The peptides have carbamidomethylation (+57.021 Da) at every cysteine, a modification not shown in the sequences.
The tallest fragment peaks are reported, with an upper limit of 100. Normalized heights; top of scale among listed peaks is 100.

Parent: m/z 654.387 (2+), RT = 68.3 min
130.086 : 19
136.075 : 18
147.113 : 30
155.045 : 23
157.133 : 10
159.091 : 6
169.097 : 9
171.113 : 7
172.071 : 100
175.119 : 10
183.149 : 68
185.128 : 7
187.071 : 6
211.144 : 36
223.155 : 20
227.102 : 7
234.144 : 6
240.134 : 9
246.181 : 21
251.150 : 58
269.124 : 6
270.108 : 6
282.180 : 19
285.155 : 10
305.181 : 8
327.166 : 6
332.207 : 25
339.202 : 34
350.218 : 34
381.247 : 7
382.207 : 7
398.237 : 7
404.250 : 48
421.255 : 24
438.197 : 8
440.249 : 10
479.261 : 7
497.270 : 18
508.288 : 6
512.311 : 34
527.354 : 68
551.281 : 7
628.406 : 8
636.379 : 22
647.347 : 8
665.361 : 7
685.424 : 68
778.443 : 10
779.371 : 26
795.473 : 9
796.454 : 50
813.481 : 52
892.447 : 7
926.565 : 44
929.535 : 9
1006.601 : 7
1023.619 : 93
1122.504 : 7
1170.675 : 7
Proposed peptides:
- GNLPLQGTPAIVK, probability 0.99
Mods: none
Formula: C59H102N16O17
Calculated mass: 1306.7609 Da
Explained intensity: 66%
Backbone bonds with an ion: 9 of 12
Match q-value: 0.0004
Taxon: Cajanus cajan
Neutral mass: 1306.759 Da
Assigned peaks: 147.11 y1, 246.18 y2, 527.35 y5, 628.41 y6, 685.42 y7, 813.48 y8, 926.57 y9, 1023.62 y10, 512.31 y10++, 172.07 b2, 285.16 b3, 382.21 b4, 130.09 y1-NH3, 795.47 y8-H2O, 796.45 y8-NH3, 398.24 y8-H2O++, 155.05 b2-NH3, 157.13 internal AI-CO, 169.10 internal PA, 183.15 internal LP-CO, 185.13 internal AI, 211.14 internal LP, 282.18 internal PAI, 327.17 internal GTPA, 339.20 internal PLQ, 381.25 internal PAIV, 497.27 internal PLQGT

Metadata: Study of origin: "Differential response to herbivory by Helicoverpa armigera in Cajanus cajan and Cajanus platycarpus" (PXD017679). Sample organism: Cajanus cajan. Experimental condition: material: leaf. Digestion protease: trypsin. Instrument of acquisition: Q Exactive HF.